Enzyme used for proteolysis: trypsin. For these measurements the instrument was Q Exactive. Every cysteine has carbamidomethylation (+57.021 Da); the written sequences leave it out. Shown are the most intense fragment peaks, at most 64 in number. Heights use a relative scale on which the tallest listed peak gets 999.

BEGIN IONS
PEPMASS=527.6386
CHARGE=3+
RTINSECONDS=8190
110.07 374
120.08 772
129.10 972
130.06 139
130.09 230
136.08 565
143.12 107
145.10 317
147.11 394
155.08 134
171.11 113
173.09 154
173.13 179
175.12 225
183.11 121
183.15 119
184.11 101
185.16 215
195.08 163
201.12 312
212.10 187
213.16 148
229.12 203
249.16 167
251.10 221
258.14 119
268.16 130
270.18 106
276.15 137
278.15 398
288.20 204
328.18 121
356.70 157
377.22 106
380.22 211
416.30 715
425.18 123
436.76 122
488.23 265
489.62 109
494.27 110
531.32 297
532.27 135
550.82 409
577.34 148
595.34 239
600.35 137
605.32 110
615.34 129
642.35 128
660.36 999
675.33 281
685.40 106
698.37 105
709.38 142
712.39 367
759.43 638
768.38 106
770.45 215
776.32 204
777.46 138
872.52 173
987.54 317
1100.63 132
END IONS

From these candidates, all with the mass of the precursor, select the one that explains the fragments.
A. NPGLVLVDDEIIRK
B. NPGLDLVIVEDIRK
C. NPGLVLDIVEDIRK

C = NPGLVLDIVEDIRK.

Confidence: 0.99
Fragment annotation: 147.11: y_1, 416.30: y_3, 531.32: y_4, 660.36: y_5, 759.43: y_6, 380.22: y_6++, 872.52: y_7, 436.76: y_7++, 987.54: y_8, 494.27: y_8++, 1100.63: y_9, 550.82: y_9++, 600.35: y_10++, 685.40: y_12++, 489.62: y_13+++, 212.10: b_2, 709.38: b_7, 129.10: y_1-H2O, 130.09: y_1-NH3, 642.35: y_5-H2O, 195.08: b_2-NH3, 577.34: b_6-NH3, 184.11: a_2, 268.16: internal PGL, 270.18: internal GLV, 328.18: internal VLD, 595.34: internal PGLVLD